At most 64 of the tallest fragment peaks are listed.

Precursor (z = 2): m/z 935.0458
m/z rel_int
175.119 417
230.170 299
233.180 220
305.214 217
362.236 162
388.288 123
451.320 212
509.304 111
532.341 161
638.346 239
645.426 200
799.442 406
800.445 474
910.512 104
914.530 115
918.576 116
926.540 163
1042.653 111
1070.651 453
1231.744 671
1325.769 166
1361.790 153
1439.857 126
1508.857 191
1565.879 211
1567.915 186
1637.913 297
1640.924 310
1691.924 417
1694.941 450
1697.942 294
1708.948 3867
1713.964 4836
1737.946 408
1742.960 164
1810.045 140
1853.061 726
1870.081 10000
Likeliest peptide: [TMTpro]-GFEK[TMTpro]PSAIQQR, probable
Modifications: a TMTpro tag on the N-terminus and a TMTpro tag on K4
Elemental formula: C71[13C]14H139N19[15N]4O23
Theoretical neutral mass: 1868.0765 Da
Precursor error: +0.3 ppm
Bond coverage: 6 of 10
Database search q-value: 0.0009
Precursor neutral mass: 1868.077 Da
Cleavage: one end was not made by the enzyme
Fragment assignments: y1 at 175.12, y7 at 799.44, y8 at 1231.74, b1 at 362.24, b2 at 509.30, b3 at 638.35, b4 at 1070.65, b7 at 1325.77, a4 at 1042.65, precursor-NH3²⁺ at 926.54, intact tag at 305.21

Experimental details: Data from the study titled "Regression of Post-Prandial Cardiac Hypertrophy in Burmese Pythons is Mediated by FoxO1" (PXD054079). The specimen is from Python bivittatus. Recorded for this sample: material: heart ventricle tissue; mixed: pooled feeding timepoints (TMT multiplex). Protein cleavage by trypsin. The experiment used Q Exactive HF-X as its mass spectrometer. Where isotope peaks gave a fragment's charge, it was converted to its singly charged m/z.